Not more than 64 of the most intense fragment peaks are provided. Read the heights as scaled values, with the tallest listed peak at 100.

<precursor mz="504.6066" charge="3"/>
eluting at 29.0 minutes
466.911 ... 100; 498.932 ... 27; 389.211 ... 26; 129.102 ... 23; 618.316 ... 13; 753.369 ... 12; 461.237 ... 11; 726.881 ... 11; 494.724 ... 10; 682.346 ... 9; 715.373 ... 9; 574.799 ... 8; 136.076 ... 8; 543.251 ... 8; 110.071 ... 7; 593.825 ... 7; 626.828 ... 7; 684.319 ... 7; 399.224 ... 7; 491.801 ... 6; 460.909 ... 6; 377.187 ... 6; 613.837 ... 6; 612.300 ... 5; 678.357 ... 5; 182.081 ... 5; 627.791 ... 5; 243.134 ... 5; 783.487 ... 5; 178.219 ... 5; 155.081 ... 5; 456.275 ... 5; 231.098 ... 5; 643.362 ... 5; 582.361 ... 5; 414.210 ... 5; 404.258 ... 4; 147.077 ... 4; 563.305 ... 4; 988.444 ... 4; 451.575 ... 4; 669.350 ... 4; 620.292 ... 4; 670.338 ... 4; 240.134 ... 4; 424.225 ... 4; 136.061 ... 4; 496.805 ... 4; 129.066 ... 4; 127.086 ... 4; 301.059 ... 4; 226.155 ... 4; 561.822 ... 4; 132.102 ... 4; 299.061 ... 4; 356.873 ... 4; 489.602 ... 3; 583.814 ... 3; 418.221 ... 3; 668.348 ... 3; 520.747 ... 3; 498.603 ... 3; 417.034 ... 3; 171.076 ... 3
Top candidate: REQLNRPRDSQL, probability 0.99
Chemical formula: C61H106N24O21; Error: +1.0 ppm; Explained intensity: 22%; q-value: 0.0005; Protein match: Small ribosomal subunit protein mS34 (MRPS34, P82930); Residues: 22-33; Species: Homo sapiens; Measured neutral mass: 1510.798 Da
Assignments: y1 = 132.102; y5 = 618.316; y6 = 715.373; y10 2+ = 613.837; y11 2+ = 678.357; b3 = 414.210; b6 2+ = 399.224; b10 2+ = 626.828; y2-NH3 = 243.134; y11-H2O 2+ = 669.350; b9-NH3 2+ = 574.799; b11-NH3 2+ = 682.346; prec-H2O 3+ = 498.603; prec-NH3 3+ = 498.932

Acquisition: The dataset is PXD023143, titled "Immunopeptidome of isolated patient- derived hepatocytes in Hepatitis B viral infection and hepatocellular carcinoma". Material from Homo sapiens was analysed. The sample: extract: HLA-I bound peptides (immunoprecipitation). The analysis was done without digesting the sample with a protease. Mass spectrometer: Orbitrap Fusion Lumos. Fragmentation method: HCD.